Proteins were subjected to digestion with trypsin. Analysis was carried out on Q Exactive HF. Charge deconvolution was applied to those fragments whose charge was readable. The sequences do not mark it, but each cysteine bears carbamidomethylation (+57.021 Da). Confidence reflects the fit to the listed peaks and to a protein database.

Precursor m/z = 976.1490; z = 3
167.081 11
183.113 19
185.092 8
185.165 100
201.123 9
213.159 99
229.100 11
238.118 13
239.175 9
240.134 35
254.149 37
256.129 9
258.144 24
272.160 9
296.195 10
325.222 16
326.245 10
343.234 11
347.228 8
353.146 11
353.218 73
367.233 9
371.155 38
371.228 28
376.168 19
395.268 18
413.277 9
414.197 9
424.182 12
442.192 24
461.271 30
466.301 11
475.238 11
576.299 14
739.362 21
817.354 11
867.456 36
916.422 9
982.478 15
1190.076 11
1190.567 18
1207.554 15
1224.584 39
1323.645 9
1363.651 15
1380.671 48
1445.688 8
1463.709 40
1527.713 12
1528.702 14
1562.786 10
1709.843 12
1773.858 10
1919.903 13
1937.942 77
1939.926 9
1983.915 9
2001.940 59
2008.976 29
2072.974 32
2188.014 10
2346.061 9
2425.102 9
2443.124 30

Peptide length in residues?
Residues: 27.

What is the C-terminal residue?
Lysine, i.e. K.

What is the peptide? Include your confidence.
VIISAPSADAPMFVM[Oxidation]GVNQDKYDNSLK
Certainty: almost certain, 98%

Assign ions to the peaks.
a2 (185.17) | b2 (213.16) | y17-CH4SO (1937.94) | y17 (2001.94) | y12 (1380.67) | prec 2+ (1463.71) | y10 (1224.58) | internal-PSAD (371.16) | internal-ISA-H2O (254.15) | y7 (867.46) | y18 (2072.97) | y22 (2443.12) | y4 (461.27) | y18-CH4SO (2008.98) | internal-PSADA (442.19) | y6 (739.36) | internal-IS-H2O (183.11) | internal-PMF (376.17) | b4-H2O (395.27) | y10-NH3 (1207.55) | y12-NH3 (1363.65) | y8 (982.48) | y5 (576.30) | internal-SAP-H2O (238.12) | y13 (1527.71) | y15-CH4SO (1709.84) | b5-H2O (466.30) | internal-PM (229.10) | internal-PMFV (475.24) | internal-PS-H2O (167.08) | y19 (2188.01) | b3 (326.25) | y14-CH4SO (1562.79) | y15 (1773.86) | y17-H2O (1983.92) | internal-IS (201.12) | y11 (1323.65) | internal-SAP (256.13) | b4 (413.28) | y22-H2O (2425.10) | internal-ISA (272.16) | y21 (2346.06) | internal-PS (185.09) | y3 (347.23)

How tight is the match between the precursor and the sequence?
Calculation gives m/z 976.1490, hence an error of 0.0 ppm.